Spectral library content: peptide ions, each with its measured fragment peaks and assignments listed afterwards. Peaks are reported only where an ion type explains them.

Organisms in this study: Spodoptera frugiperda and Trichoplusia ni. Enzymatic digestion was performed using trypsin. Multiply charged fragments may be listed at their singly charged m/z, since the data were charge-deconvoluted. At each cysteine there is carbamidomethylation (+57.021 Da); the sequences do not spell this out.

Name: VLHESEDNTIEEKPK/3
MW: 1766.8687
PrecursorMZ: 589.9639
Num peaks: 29
110.072 35 H immonium
129.102 100 y1-18
130.087 9 y1-17
147.113 20 y1
185.165 19 a2
213.160 4 b2
226.155 20 y2-18
239.114 5 internal-HE-28
240.135 21 b4^2+
243.134 8 internal-IE
244.166 55 y2
249.099 4 internal-HE-18
251.150 9 internal-LH
258.145 7 internal-EK
267.109 18 internal-HE
350.219 24 b3
372.177 5 internal-IEE
372.261 15 y3
501.304 14 y4
566.294 5 b5
612.336 22 y5-18
630.346 49 y5
677.325 7 b6-18
695.336 8 b6
743.430 21 y6
810.363 18 b7
924.404 17 b8
1007.442 17 b9-18
1025.454 7 b9
Confidence: confident, 99%

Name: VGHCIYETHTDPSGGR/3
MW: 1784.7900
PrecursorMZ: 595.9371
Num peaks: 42
110.072 98 H immonium
129.102 6 a2
136.076 7 Y immonium
158.092 3 y1-17
167.093 7 internal-GH-28
175.119 7 y1
195.088 18 internal-GH
239.114 9 internal-TH
246.127 16 internal-CI-28
274.122 9 internal-CI
276.146 6 b3-18
289.161 3 y3
293.114 3 internal-YE
294.156 15 b3
298.098 10 internal-HC
355.117 5 internal-GHC
376.194 4 y4
411.182 3 internal-HCI
426.190 3 a4
437.183 5 internal-CIY
454.190 7 b4
456.225 3 y5-17
473.247 100 y5
567.275 3 b5
588.275 9 y6
610.270 4 y11^2+
689.321 17 y7
746.828 3 y13^2+
808.371 11 y8-18
826.380 13 y8
859.375 3 b7
927.429 10 y9
942.413 3 b8-18
1038.459 3 y10-18
1056.468 5 y10
1201.524 4 y11-18
1219.533 4 y11
1332.615 3 y12
1474.635 5 y13-18
1611.698 6 b15
1629.707 6 y14
1686.729 3 y15
Confidence: confident, 99%

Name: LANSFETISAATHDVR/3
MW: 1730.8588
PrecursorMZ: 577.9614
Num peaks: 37
110.072 14 H immonium
120.081 57 F immonium
157.134 88 a2
173.129 14 internal-IS-28
174.088 11 internal-NS-28
175.119 32 y1
183.113 6 internal-IS-18
185.129 54 b2
186.088 9 internal-AN
187.144 19 internal-TI-28
197.129 6 internal-TI-18
201.124 13 internal-IS
202.082 16 internal-NS
207.113 24 internal-SF-28
213.087 10 internal-ET-18
215.139 11 internal-TI
231.097 7 internal-ET
235.108 19 internal-SF
249.124 8 internal-FE-28
273.121 8 internal-ANS
274.188 96 y2
277.119 18 internal-FE
299.172 6 b3
331.139 7 internal-NSF-18
349.150 11 internal-NSF
360.156 8 internal-FET-18
378.166 8 internal-FET
385.203 6 y7^2+
389.215 7 y3
526.274 19 y4
627.322 22 y5
698.359 29 y6
856.433 100 y8
969.511 22 y9
1070.561 31 y10
1181.591 7 y11-18
1199.603 19 y11
Confidence: confident, 99%